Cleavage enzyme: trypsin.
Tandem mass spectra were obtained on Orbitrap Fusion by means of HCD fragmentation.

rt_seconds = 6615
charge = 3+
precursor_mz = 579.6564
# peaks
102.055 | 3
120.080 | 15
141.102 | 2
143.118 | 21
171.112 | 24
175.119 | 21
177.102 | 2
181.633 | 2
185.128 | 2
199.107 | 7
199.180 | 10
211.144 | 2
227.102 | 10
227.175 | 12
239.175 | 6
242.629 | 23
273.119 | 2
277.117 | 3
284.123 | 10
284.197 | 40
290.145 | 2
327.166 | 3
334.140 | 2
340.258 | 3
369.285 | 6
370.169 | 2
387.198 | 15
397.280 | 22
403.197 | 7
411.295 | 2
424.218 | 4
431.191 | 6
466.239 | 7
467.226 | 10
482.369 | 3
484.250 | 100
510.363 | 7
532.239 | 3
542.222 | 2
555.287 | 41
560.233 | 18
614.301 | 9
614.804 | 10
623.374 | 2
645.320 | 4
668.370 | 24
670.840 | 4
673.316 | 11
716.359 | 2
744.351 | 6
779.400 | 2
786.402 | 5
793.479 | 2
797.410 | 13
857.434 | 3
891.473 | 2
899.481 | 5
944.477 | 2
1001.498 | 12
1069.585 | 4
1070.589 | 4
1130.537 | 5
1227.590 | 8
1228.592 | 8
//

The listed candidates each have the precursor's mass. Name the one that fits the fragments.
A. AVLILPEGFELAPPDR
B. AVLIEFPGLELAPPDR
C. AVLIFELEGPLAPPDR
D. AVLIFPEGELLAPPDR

Selected: A, AVLILPEGFELAPPDR. The matched b and y ions number 20 for A, 13 for B, 12 for C and 12 for D.

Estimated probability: 99%
Matched peaks:
102.055  E immonium
120.080  F immonium
143.118  a2
171.112  b2
175.119  y1
185.128  int LA
199.107  int PE-CO
199.180  int LI-CO
211.144  int LP
227.102  int PE
227.175  int LI
242.629  y4^2+
273.119  y2-NH3
277.117  int FE
284.123  int PEG
284.197  b3
290.145  y2
334.140  int EGF
340.258  int LIL
369.285  a4
370.169  y3-NH3
387.198  y3
397.280  b4
431.191  int PEGF
466.239  y4-H2O
467.226  y4-NH3
482.369  a5
484.250  y4
510.363  b5
555.287  y5
560.233  int PEGFE
614.301  y11^2+
614.804  y11^2+ M+1
668.370  y6
670.840  y12^2+
673.316  int PEGFEL
779.400  y7-H2O
793.479  b8
797.410  y7
944.477  y8
1001.498  y9
1069.585  b10
1070.589  b10 M+1
1130.537  y10
1227.590  y11
1228.592  y11 M+1